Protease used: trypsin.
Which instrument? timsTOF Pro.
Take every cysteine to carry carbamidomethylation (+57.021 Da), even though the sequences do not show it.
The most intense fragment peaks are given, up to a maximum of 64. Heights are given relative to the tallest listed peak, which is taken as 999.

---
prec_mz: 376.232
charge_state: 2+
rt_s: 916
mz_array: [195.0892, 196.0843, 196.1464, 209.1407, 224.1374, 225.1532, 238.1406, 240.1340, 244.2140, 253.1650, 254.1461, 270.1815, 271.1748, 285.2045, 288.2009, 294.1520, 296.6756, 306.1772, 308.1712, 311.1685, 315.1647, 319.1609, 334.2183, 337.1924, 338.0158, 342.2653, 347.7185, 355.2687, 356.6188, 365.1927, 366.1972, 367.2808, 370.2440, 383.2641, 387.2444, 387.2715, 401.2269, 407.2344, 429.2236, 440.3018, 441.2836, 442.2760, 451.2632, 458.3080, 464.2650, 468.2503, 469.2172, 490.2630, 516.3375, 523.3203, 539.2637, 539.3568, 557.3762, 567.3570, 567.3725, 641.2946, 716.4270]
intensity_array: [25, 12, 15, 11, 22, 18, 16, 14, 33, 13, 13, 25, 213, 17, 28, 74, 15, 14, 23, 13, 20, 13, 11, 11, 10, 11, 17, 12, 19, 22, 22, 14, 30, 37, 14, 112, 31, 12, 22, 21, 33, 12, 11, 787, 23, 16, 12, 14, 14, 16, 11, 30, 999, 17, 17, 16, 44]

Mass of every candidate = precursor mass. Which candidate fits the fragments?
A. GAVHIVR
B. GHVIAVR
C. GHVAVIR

Select C (GHVAVIR). Matches (b and y ions) = 3 for A, 6 for B and 9 for C.

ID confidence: confident, 99%
What each peak is: 288.2009 (y2) | 387.2715 (y3) | 458.3080 (y4) | 557.3762 (y5) | 347.7185 (y6(2+)) | 195.0892 (b2) | 294.1520 (b3) | 365.1927 (b4) | 464.2650 (b5) | 271.1748 (y2-NH3) | 370.2440 (y3-NH3) | 441.2836 (y4-NH3) | 270.1815 (int VAV) | 308.1712 (int HVA) | 383.2641 (int VAVI)